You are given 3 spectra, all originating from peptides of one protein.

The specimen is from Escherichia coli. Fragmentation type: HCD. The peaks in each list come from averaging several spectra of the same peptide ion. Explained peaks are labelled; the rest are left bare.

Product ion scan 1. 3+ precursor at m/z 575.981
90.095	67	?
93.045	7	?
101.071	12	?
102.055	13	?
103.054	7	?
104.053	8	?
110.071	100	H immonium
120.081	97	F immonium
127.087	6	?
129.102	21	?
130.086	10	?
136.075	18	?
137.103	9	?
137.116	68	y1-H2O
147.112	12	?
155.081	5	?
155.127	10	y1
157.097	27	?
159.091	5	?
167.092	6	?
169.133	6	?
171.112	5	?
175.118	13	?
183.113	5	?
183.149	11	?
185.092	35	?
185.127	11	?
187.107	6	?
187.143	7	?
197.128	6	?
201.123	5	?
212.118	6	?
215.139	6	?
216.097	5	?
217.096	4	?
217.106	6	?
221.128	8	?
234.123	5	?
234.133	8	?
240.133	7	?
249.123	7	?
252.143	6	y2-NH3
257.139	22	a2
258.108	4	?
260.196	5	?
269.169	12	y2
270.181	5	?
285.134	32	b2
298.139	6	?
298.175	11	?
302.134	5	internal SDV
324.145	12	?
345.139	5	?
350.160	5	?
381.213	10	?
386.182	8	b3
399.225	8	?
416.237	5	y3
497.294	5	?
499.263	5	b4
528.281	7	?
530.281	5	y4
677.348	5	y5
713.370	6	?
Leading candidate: HFTLK[+8.0142]SDVLFNFNK[+8.0142]
Chance of being right: 0.99
Could also be: none in contention

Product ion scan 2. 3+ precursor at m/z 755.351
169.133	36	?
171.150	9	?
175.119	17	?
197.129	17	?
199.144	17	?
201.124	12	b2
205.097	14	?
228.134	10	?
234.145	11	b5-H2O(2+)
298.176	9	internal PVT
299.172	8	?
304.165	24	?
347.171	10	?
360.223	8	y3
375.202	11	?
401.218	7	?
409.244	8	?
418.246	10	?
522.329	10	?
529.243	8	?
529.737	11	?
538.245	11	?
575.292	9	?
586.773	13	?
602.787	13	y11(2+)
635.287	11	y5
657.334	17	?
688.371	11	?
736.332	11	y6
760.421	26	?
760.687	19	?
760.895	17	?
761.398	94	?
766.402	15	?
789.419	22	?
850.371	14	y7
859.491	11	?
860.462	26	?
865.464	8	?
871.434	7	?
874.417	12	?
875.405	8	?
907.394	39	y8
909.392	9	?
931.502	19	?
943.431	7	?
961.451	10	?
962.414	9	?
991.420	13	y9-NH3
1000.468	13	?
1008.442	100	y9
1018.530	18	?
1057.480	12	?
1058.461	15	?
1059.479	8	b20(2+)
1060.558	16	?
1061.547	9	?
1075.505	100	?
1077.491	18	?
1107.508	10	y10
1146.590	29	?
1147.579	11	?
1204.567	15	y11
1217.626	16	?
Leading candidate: ISARGM[+57.0215]GESNPVTGNTC[+57.0215]DNVK
Chance of being right: 0.85
Could also be: ISARGMGE[+57.0215]SNPVTGNTC[+57.0215]DNVK, probability 0.15

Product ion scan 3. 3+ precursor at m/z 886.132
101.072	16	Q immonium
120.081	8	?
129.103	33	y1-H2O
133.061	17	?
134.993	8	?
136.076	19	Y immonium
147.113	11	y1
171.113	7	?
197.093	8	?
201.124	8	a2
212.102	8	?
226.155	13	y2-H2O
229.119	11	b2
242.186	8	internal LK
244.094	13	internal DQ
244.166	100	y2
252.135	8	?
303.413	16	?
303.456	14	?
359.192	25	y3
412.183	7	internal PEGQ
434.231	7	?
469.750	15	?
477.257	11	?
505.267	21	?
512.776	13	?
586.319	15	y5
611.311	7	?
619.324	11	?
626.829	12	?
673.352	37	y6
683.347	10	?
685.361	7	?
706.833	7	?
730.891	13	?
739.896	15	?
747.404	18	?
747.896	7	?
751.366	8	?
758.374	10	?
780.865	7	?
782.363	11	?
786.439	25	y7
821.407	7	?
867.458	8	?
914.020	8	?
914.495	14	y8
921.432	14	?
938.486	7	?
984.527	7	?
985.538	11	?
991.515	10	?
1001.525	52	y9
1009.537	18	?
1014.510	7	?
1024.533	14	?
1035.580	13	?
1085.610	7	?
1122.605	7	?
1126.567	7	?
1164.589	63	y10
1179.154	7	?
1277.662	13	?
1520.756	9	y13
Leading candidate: AT[+56.0262]LKPEGQAALDQLYSQLSNLDPK
Chance of being right: 0.99
Could also be: none in contention

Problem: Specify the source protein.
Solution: Outer membrane protein A (ompA, P0A910).

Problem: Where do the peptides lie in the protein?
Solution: HFTLKSDVLFNFNK (214-227), ATLKPEGQAALDQLYSQLSNLDPK (228-251), ISARGMGESNPVTGNTCDNVK (295-315).

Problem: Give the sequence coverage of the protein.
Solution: Coverage: 59 of 346 residues, 17%.